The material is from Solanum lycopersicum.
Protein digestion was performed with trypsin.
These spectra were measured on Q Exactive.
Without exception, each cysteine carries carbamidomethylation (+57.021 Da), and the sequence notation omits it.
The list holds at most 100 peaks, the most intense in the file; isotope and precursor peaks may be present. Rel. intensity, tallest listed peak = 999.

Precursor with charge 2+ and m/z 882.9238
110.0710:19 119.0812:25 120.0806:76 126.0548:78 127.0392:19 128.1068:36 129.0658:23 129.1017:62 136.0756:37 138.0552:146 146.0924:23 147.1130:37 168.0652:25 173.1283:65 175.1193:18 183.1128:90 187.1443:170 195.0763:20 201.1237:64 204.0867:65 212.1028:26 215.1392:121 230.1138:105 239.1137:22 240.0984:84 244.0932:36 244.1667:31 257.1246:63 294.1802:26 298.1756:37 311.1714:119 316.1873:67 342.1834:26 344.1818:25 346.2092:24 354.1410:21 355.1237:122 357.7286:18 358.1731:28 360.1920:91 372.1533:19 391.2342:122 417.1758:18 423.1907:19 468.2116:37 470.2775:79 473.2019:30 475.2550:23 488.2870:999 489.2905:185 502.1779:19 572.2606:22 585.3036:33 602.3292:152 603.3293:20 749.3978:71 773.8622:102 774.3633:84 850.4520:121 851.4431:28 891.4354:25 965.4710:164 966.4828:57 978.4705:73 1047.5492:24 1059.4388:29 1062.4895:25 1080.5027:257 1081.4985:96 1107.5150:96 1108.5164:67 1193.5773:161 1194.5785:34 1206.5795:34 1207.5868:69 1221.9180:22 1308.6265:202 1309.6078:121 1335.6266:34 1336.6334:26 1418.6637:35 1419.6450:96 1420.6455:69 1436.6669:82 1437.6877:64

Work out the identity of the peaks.
y1	147.1130
y2	294.1802
y3	391.2342
y4	488.2870
y5	602.3292
y6	749.3978
y7	850.4520
y8	965.4710
y9	1080.5027
y10	1193.5773
y12	1436.6669
b2	201.1237
b5	572.2606
y1-H2O	129.1017
y4-H2O	470.2775
y5-NH3	585.3036
y9-H2O	1062.4895
y12-H2O	1418.6637
y12-NH3	1419.6450
y13-H2O 2+	773.8622
b2-H2O	183.1128
b3-H2O	311.1714
a2	173.1283
int(NP)	212.1028
int(TQ)	230.1138
int(QD)	244.0932
int(QQ)	257.1246
int(PPF)	342.1834
int(TQQ)	358.1731
int(QQD)	372.1533
int(TQQD)	473.2019
F immonium	120.0806
y4 isotope	489.2905
y5 isotope	603.3293
y13-H2O 2+ isotope	774.3633
y8 isotope	966.4828
y9 isotope	1081.4985
y10 isotope	1194.5785
y12-NH3 isotope	1420.6455

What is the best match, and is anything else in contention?
- VTQQDLDDTFNPPFK 99%

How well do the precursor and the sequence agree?
The calculated m/z is 882.9256, so the error is -2.0 ppm.

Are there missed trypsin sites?
None.

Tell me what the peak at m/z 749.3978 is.
The ion y6 accounts for m/z 749.3978: the last 6 residues (FNPPFK), charge 1+.